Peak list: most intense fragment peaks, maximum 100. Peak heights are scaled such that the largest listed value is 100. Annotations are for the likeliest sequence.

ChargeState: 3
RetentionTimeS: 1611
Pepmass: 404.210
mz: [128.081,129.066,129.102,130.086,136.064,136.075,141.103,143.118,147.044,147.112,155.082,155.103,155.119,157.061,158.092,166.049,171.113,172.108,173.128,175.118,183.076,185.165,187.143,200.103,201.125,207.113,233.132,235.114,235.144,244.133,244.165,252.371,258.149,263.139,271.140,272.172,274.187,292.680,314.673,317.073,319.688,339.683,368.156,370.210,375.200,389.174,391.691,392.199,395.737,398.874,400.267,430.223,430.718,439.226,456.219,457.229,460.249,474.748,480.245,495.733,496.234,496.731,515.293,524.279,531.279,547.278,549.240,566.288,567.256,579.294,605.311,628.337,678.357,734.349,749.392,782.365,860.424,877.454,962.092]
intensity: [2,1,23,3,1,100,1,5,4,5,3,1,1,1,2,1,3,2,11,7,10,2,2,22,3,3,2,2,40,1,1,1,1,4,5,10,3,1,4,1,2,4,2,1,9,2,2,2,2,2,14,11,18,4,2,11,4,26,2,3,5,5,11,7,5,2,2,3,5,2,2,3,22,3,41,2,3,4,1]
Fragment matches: 175.118 y1; 272.172 y2; 400.267 y3; 515.293 y4; 258.149 y4^2+; 678.357 y5; 339.683 y5^2+; 749.392 y6; 375.200 y6^2+; 877.454 y7; 439.226 y7^2+; 474.748 y8^2+; 524.279 y9^2+; 263.139 b2; 158.092 y1-NH3; 860.424 y7-NH3; 430.223 y7-H2O^2+; 430.718 y7-NH3^2+; 235.144 a2; 143.118 int(VA-CO); 171.113 int(VA); 172.108 int(AQ-CO); 200.103 int(AQ); 271.140 int(AQA); 370.210 int(VAQA); 136.075 imm. Y
Shortlist:
1) YVAQAYDKPR (prob. 99%)
Mods: none; Elemental formula: C55H83N15O16; Calculated mass: 1209.6142 Da; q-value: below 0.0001; Precursor neutral mass: 1209.608 Da; Order taken from the database: none

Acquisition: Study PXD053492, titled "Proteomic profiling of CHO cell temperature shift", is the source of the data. Sample: Cricetulus griseus. Peptides were produced with trypsin as the protease. Recorded with HCD fragmentation (instrument: Orbitrap Eclipse).